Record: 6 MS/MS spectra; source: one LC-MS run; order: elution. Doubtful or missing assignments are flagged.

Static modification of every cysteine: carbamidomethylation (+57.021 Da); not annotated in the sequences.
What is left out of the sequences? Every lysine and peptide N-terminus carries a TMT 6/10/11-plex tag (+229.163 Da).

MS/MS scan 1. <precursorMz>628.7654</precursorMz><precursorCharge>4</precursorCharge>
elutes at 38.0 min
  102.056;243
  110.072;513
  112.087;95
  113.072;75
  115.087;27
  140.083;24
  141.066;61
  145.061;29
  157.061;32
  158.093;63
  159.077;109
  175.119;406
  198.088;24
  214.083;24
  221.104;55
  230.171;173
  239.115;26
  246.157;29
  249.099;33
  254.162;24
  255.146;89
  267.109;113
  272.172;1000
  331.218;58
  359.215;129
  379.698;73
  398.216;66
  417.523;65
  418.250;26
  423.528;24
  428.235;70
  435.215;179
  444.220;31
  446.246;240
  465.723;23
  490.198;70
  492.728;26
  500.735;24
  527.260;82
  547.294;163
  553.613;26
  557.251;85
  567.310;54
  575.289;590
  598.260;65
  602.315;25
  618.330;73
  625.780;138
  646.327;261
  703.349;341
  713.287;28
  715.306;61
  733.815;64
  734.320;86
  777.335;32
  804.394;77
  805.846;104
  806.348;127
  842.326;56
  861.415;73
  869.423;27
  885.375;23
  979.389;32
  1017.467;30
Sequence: ESEAGTGSSEHEDGEREGS(ph)PR (prob. 99%)
Backbone bonds with an ion: 9 of 20
From protein: DmX-like protein 2 (Dmxl2, Q8BPN8)
Identified fragments: immonium E at 102.056, immonium H at 110.072, immonium R-NH3 at 112.087, internal GT-H2O at 141.066, internal GS at 145.061, y1-NH3 at 158.093, internal GT at 159.077, y1 at 175.119, cleaved tag at 230.171, internal EH-CO at 239.115, internal EH-H2O at 249.099, y2-H2O at 254.162, y2-NH3 at 255.146, internal EH at 267.109, y2 at 272.172, a1 at 331.218, b1 at 359.215, y4-H3PO4 at 398.216, a2 at 418.250, b2-H2O at 428.235, y8-H3PO4^2+ at 435.215, b2 at 446.246, y9-H3PO4^2+ at 492.728, y5-H3PO4 at 527.260, a3 at 547.294, y10-H3PO4^2+ at 557.251, b3 at 575.289, a4 at 618.330, y11-H3PO4^2+ at 625.780, b4 at 646.327, b5 at 703.349, y13-H3PO4^2+ at 733.815, y13-H3PO4^2+ M+1 at 734.320, y14-H3PO4^2+ at 777.335, b6 at 804.394, y15-H3PO4^2+ at 805.846, y15-H3PO4^2+ M+1 at 806.348, b7 at 861.415, y8-H3PO4 at 869.423, b9-H2O at 1017.467

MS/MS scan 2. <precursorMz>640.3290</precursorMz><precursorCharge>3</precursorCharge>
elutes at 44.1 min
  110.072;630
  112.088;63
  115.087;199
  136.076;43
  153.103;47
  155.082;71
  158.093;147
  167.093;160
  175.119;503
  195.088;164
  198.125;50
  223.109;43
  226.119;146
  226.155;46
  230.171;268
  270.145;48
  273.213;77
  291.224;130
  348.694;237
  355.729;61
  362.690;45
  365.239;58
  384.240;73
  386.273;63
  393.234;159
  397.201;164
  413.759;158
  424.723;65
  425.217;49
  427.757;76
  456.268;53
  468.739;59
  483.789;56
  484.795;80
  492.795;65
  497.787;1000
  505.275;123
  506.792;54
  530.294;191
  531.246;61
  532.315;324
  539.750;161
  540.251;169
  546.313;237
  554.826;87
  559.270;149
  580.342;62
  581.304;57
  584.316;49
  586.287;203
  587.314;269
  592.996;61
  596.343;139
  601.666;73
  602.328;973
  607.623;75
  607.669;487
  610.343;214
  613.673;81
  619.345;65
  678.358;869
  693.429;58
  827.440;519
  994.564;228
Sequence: RGPGLGSGT(ph)PQPATSAR (prob. 99%)
Backbone bonds with an ion: 9 of 16
From protein: Proline-rich protein 18 (Prr18, Q6PAN7)
Identified fragments: immonium R-NH3 at 112.088, internal GP at 155.082, y1-NH3 at 158.093, y1 at 175.119, internal PQ-CO at 198.125, internal PQ at 226.119, cleaved tag at 230.171, internal PAT at 270.145, b5^2+ at 355.729, b6^2+ at 384.240, b1 at 386.273, b7^2+ at 427.757, b8^2+ at 456.268, b9-H3PO4^2+ at 497.787, y5 at 505.275, b10-H3PO4^2+ at 546.313, b4-NH3 at 580.342, y6-H2O at 584.316, y6 at 602.328, precursor-H3PO4^3+ at 607.669, b11-H3PO4^2+ at 610.343, b5-NH3 at 693.429, y8 at 827.440, b9-H3PO4 at 994.564

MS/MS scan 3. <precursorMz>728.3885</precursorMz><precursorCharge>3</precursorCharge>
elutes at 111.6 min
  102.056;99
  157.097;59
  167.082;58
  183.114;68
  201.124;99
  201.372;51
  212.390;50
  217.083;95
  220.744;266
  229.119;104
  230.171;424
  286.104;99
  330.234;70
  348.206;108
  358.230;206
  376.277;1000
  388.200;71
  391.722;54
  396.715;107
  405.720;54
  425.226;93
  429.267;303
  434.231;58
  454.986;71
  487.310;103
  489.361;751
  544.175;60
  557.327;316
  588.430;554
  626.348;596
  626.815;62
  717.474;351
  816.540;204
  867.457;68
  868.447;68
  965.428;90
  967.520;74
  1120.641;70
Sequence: QAQS(ph)PSGVSSEVEVLK (prob. 98%)
Backbone bonds with an ion: 9 of 15
Identified fragments: immonium E at 102.056, internal GV at 157.097, internal EV-CO at 201.124, internal SE at 217.083, internal EV at 229.119, cleaved tag at 230.171, a1 at 330.234, b1 at 358.230, y1 at 376.277, b2 at 429.267, y2 at 489.361, b3 at 557.327, y3 at 588.430, b4-H3PO4 at 626.348, y4 at 717.474, y5 at 816.540, b7-H3PO4 at 867.457, b7 at 965.428

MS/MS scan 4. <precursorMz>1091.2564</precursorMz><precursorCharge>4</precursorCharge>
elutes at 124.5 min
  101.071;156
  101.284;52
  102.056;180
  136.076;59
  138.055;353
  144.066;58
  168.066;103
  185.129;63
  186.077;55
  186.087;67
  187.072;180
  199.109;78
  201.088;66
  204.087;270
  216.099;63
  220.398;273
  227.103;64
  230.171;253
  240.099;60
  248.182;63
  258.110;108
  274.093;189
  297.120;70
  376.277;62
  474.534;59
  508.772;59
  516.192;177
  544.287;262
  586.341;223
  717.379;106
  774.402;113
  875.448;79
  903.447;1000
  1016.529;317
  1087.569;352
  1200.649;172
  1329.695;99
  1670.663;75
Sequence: LAGDMGELALEGAEGQAEGST(ph)PDKEASSQPESSDANTSS (prob. 15%); else LAGDMGELALEGAEGQAEGSTPDKEASSQPESSDANTS(ph)S (prob. 5%); else LAGDMGELALEGAEGQAEGSTPDKEASSQPESS(ph)DANTSS (prob. 5%); else LAGDMGELALEGAEGQAEGSTPDKEASSQPES(ph)SDANTSS (prob. 5%); else none of these (prob. 70%)
Identified fragments for the first candidate: immonium Q at 101.071, immonium E at 102.056, cleaved tag at 230.171, internal EGA-H2O at 240.099, internal EGA at 258.110, internal PESSD at 516.192, b4 at 586.341, b5 at 717.379, b6 at 774.402, a7 at 875.448, b7 at 903.447, b8 at 1016.529, b9 at 1087.569, b10 at 1200.649, b11 at 1329.695

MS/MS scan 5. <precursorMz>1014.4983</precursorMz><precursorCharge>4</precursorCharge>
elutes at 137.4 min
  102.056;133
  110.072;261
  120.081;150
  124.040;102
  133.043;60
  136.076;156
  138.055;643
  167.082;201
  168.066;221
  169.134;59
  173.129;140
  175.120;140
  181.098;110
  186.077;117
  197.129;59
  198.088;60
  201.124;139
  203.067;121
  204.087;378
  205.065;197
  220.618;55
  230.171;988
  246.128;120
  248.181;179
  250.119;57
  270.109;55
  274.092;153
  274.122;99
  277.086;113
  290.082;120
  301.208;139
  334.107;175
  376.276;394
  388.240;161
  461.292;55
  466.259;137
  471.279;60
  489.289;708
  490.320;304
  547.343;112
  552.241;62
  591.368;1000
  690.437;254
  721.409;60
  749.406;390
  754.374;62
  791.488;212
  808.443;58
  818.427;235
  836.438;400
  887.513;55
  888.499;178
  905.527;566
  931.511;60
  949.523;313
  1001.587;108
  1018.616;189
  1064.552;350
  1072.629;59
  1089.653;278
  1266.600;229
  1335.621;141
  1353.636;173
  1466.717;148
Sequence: ASTPYSIDSDSLGM(ox)ECIISGSAS(ph)PTLAINTVTNK (prob. 60%); else ASTPYSIDSDSLGM(ox)ECIIS(ph)GSASPTLAINTVTNK (prob. 15%); else ASTPYSIDSDSLGM(ox)ECIISGS(ph)ASPTLAINTVTNK (prob. 15%); else ASTPYSIDSDSLGM(ox)ECIISGSASPT(ph)LAINTVTNK (prob. 10%)
From protein: Forkhead box protein J3 (Foxj3, Q8BUR3)
Identified fragments for the first candidate: immonium E at 102.056, immonium C(cam) at 133.043, immonium Y at 136.076, internal SI-CO at 173.129, internal SI at 201.124, internal DS at 203.067, internal GM(ox) at 205.065, cleaved tag at 230.171, internal CI-CO at 246.128, internal CI at 274.122, internal M(ox)E at 277.086, internal EC at 290.082, b1 at 301.208, internal GM(ox)E at 334.107, y1 at 376.276, b2 at 388.240, a3 at 461.292, b3-H2O at 471.279, b3 at 489.289, y2 at 490.320, y3 at 591.368, y4 at 690.437, a5 at 721.409, b5 at 749.406, y5 at 791.488, a6 at 808.443, b6-H2O at 818.427, b6 at 836.438, y6-H2O at 887.513, y6-NH3 at 888.499, y6 at 905.527, b7-H2O at 931.511, b7 at 949.523, y7-NH3 at 1001.587, y7 at 1018.616, b8 at 1064.552, y8-NH3 at 1072.629, y8 at 1089.653, b10 at 1266.600, b11-H2O at 1335.621, b11 at 1353.636, b12 at 1466.717

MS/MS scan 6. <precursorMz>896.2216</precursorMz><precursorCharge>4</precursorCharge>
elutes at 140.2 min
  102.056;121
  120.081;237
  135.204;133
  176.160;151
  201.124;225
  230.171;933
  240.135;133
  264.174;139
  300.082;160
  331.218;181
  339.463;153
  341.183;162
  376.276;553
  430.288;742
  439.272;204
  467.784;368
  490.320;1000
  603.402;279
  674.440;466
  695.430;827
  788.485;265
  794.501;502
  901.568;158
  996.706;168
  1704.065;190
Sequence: TVPPAVT(ph)GVTFLSGGQSEEEASINLNAINK (prob. 85%); else none of these (prob. 15%)
Backbone bonds with an ion: 10 of 29
From protein: Fructose-bisphosphate aldolase A (Aldoa, P05064)
Identified fragments: immonium E at 102.056, immonium F at 120.081, internal VT at 201.124, cleaved tag at 230.171, b1 at 331.218, y1 at 376.276, b2 at 430.288, y2 at 490.320, y3 at 603.402, y4 at 674.440, b5 at 695.430, y5 at 788.485, b6 at 794.501, y6 at 901.568

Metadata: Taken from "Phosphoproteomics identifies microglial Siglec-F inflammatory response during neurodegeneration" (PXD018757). Sample species: Mus musculus. Sample details: method: TMT labelled, phosphopeptide enrichment, LC-MS/MS. Proteins were digested with trypsin. Fragmentation technique: HCD.